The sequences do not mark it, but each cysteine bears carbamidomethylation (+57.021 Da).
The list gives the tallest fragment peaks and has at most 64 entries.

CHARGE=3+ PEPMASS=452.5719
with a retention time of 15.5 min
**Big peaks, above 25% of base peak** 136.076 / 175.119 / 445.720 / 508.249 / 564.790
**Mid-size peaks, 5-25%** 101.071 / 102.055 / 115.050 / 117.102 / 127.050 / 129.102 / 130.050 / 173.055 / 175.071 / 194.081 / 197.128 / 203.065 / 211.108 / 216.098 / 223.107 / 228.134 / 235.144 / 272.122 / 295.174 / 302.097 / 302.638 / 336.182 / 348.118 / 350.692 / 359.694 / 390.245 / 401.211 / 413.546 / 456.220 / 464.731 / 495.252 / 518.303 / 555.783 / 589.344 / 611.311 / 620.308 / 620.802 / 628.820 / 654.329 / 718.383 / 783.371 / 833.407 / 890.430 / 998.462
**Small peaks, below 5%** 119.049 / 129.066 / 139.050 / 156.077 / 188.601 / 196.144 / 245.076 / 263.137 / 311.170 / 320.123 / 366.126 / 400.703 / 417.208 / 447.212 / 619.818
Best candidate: VQISQEGGRPER
Confidence: 0.99
Modified residues: none
Molecular formula: C55H94N20O20
Calculated monoisotopic mass: 1354.6953 Da
Mass error: -1.1 ppm
Share of listed intensity explained: 40%
Backbone bonds with an ion: 8 of 11
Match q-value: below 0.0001
Protein: Far upstream fuse binding protein (A0A068Y9H3)
Position in protein: 81-92
Taxon: Echinococcus multilocularis
Observed mass: 1354.694 Da
Peak annotations: y1 = 175.12; y3 = 401.21; y6 2+ = 336.18; y7 2+ = 400.70; y8 2+ = 464.73; y9 2+ = 508.25; y10 2+ = 564.79; y11 2+ = 628.82; b2 = 228.13; y6-NH3 = 654.33; y7-NH3 = 783.37; y8-NH3 2+ = 456.22; y9-NH3 = 998.46; y10-H2O 2+ = 555.78; y11-H2O 2+ = 619.82; y11-NH3 2+ = 620.31; b2-NH3 = 211.11; Q immonium = 101.07; E immonium = 102.06

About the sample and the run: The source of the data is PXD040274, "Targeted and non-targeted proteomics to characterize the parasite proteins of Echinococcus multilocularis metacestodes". This one is from Echinococcus multilocularis. Experimental condition: material: metacestode vesicle tissue; method: nanoLC C18, Q Exactive, data-dependent label-free. Enzyme used for proteolysis: trypsin. Fragmentation mode: HCD.